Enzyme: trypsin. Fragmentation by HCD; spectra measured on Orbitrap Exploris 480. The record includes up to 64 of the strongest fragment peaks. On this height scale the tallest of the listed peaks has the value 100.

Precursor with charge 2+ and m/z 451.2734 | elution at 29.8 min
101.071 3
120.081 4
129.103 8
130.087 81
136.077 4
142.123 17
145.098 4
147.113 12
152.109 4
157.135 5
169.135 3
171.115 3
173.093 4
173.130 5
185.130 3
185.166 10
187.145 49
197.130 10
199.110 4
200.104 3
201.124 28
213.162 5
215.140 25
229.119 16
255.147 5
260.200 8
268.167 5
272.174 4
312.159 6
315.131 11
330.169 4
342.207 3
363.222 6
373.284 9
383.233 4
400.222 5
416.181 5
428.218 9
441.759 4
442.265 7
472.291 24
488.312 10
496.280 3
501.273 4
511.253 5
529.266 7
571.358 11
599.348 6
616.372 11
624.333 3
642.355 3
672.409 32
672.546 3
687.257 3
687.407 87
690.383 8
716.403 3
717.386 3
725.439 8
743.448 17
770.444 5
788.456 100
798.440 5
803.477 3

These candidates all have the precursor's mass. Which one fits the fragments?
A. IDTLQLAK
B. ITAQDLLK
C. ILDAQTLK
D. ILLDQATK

(B)
The number of matched b and y ions is 4 for A, 10 for B, 5 for C and 2 for D.

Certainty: 99%
Assigned peaks: {"101.071": "imm Q", "129.103": "y_1-18", "130.087": "y_1-17", "145.098": "int TA-28", "147.113": "y_1", "173.093": "int TA", "187.145": "a_2", "197.130": "b_2-18", "200.104": "int AQ", "201.124": "int DL-28", "215.140": "b_2", "229.119": "int DL", "260.200": "y_2", "268.167": "b_3-18", "315.131": "int AQD", "342.207": "int DLL", "373.284": "y_3", "416.181": "int TAQD", "428.218": "int AQDL", "442.265": "precursor-18(2+)", "488.312": "y_4", "501.273": "a_5", "511.253": "b_5-18", "529.266": "b_5", "599.348": "y_5-17", "616.372": "y_5", "624.333": "b_6-18", "642.355": "b_6", "687.407": "y_6", "770.444": "y_7-18", "788.456": "y_7"}